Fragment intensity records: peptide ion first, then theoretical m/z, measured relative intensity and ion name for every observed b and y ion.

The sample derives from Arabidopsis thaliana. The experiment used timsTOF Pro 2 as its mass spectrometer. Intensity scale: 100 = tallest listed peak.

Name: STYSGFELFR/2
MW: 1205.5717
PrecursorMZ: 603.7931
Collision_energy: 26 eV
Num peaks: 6
352.150 62 b3
564.314 50 y4
711.382 64 y5
768.404 100 y6
855.436 68 y7
1018.499 56 y8

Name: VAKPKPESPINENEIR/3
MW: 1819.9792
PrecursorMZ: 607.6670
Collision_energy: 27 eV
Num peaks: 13
419.245 100 b8^2+
467.771 95 b9^2+
492.759 76 y8^2+
524.313 89 b10^2+
531.289 54 y4
660.331 25 y5
761.897 56 y13^2+
774.374 65 y6
825.944 11 y14^2+
837.483 57 b8
887.458 32 y7
984.511 40 y8
1297.638 43 y11

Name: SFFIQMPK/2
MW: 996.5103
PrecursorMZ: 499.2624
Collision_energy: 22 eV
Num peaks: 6
235.108 39 b2
375.206 41 y3
503.265 72 y4
616.349 71 y5
763.417 100 y6
851.412 13 b7

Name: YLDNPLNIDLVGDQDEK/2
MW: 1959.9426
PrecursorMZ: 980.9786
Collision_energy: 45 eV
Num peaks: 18
392.182 49 b3
506.225 40 b4
519.241 32 y4
603.277 42 b5
634.268 54 y5
691.289 100 y6
716.361 43 b6
790.358 50 y7
830.404 48 b7
903.442 40 y8
943.488 41 b8
1018.469 51 y9
1058.515 32 b9
1131.553 44 y10
1171.599 51 b10
1245.596 59 y11
1358.680 42 y12
1455.733 21 y13

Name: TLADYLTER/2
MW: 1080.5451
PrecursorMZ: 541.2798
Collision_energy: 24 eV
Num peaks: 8
215.139 92 b2
401.203 32 b4
405.209 100 y3
518.293 68 y4
564.266 55 b5
681.357 57 y5
796.384 88 y6
867.421 54 y7

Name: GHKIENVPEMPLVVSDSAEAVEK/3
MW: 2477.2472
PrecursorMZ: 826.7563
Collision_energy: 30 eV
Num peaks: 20
438.240 54 b8^2+
502.762 85 b9^2+
568.282 62 b10^2+
616.808 78 b11^2+
672.356 51 y13^2+
673.350 62 b12^2+
733.373 78 y7
737.877 59 y14^2+
772.419 79 b14^2+
778.421 15 b7
815.935 100 b15^2+
848.400 30 y8
850.924 71 y16^2+
935.432 26 y9
1004.516 41 b9
1034.500 31 y10
1052.523 91 b20^2+
1135.556 24 b10
1142.591 40 y21^2+
1345.693 46 b12

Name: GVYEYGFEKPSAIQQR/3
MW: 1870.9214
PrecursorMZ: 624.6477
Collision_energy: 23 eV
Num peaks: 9
320.160 88 b3
431.236 81 y3
449.203 25 b4
585.777 100 b10^2+
630.838 55 y11^2+
712.370 58 y12^2+
799.442 27 y7
858.423 85 y14^2+
945.399 63 b8